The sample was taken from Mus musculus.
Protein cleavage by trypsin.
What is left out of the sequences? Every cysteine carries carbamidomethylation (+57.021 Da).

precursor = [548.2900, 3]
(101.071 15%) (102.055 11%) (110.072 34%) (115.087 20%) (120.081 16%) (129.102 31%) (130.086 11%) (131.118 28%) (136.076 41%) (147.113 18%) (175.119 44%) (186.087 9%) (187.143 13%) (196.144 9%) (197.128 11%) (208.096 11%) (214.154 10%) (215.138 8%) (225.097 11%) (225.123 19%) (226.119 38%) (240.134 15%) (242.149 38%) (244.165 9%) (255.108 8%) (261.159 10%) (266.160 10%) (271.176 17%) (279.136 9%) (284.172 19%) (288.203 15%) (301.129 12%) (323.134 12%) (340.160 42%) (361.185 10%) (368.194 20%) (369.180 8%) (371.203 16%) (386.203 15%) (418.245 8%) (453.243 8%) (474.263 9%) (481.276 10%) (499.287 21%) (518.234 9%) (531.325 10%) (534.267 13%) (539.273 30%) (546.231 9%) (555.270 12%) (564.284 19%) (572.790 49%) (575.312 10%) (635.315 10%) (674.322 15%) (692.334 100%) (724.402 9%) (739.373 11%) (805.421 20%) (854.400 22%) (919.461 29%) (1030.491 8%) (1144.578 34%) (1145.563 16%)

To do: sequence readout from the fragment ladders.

The precursor's neutral mass is 1641.848 Da, given m/z 548.2900 and charge 3+.

We read the y series from the C-terminus, starting from water plus a proton (19.018):
y1 147.113: +128.095 = K
y2 284.172: +137.059 = H
y3 371.203: +87.031 = S
y4 534.267: +163.064 = Y
y5 635.315: +101.048 = T
y6 692.334: +57.019 = G
y7 805.421: +113.087 = L/I
y8 919.461: +114.040 = N
y10 1144.578: +225.117 = possibly P + Q
The gap from the last y ion to the whole peptide (MH+) is 498.28, which corresponds to a stretch of undetermined residues

Reading the b ions from the N-terminus, with a proton (1.007) as the start:
b2 242.149: +241.142 = possibly L/I + Q
b4 386.203: +144.054 = possibly G + S
b5 499.287: +113.084 = L/I
b7 724.402: +225.115 = possibly P + Q

These singly charged ions give only part of the sequence: [241.142][144.054]L[225.115]NLGTYSHK. Mass does not tell L from I, so L stands for either.

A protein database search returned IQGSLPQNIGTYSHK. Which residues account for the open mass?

Gap 241.142 -> IQ (241.143)
Gap 144.054 -> GS (144.053)
Gap 225.115 -> PQ (225.111)
The peptide's calculated mass is 1641.847 Da.

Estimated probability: 0.99
Identified fragments:
101.071: imm(Q)
110.072: imm(H)
129.102: y1-H2O
130.086: y1-NH3
136.076: imm(Y)
147.113: y1
186.087: int. QG
214.154: a2
225.097: int. SH
225.123: b2-NH3
226.119: int. PQ
242.149: b2
266.160: y2-H2O
271.176: a3
284.172: y2
340.160: int. PQN
368.194: b4-H2O
369.180: b4-NH3
371.203: y3
386.203: b4
453.243: int. LPQN
481.276: b5-H2O
499.287: b5
534.267: y4
572.790: y10++
635.315: y5
674.322: y6-H2O
692.334: y6
724.402: b7
805.421: y7
919.461: y8
1030.491: y9-NH3
1144.578: y10